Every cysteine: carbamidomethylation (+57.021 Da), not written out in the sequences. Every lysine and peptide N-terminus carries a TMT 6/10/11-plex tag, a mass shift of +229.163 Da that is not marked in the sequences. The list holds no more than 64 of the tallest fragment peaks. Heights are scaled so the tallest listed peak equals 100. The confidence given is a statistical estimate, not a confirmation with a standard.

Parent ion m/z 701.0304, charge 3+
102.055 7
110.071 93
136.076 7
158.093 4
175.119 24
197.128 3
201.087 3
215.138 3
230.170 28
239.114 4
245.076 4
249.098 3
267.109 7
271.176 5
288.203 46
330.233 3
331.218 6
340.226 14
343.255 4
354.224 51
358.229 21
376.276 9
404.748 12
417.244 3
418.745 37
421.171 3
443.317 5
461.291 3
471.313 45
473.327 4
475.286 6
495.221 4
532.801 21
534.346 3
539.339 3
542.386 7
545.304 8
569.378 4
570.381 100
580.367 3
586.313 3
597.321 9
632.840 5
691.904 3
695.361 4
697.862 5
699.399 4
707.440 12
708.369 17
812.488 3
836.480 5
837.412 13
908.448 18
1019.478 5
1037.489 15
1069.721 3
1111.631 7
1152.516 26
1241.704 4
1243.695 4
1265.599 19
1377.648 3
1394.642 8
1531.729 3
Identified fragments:
  175.12 y1+ +R
  288.20 y2+ +I
  417.24 y3+ +E
  545.30 y4+ +Q
  708.37 y5+ +Y
  837.41 y6+ +E
  908.45 y7+ +A
  1037.49 y8+ +E
  1152.52 y9+ +D
  1265.60 y10+ +L
  1394.64 y11+ +E
  358.23 b1+ +Q
  471.31 b2+ +L
  570.38 b3+ +V
  707.44 b4+ +H
  354.22 b4++
  836.48 b5+ +E
  418.75 b5++
  475.29 b6++ +L
  532.80 b7++ +D
  597.32 b8++ +E
  632.84 b9++ +A
  158.09 y1-NH3+
  271.18 y2-NH3+
  1019.48 y8-H2O+
  330.23 a1+
  443.32 a2+
  542.39 a3+
  695.36 precursor-NH3+++
  201.09 internal-EA
  239.11 internal-HE-CO
  245.08 internal-DE
  249.10 internal-HE-H2O
  267.11 internal-HE
  421.17 internal-EYQ
  495.22 internal-HELD
  102.06 immonium E
  110.07 immonium H
  136.08 immonium Y
  230.17 cleaved tag
Likeliest peptide: QLVHELDEAEYQEIR
Estimated confidence: 0.99
PTMs: only the fixed ones | Molecular formula: C89[13C]4H146N23[15N]O31 | Share of listed intensity explained: 86% | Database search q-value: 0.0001 | Measured neutral mass: 2100.069 Da | Residues the ladder does not order: none

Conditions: Species: Rattus norvegicus. Sample details: strain: INS-1E; material: cell lysate; medium: Krebs-Ringer bicarbonate HEPES buffer; multiplexed conditions: high glucose 16.7 mM and low glucose 2.5 mM at 5, 30 and 60 min. The peptides result from digestion with trypsin. Spectrometer: LTQ Orbitrap Elite.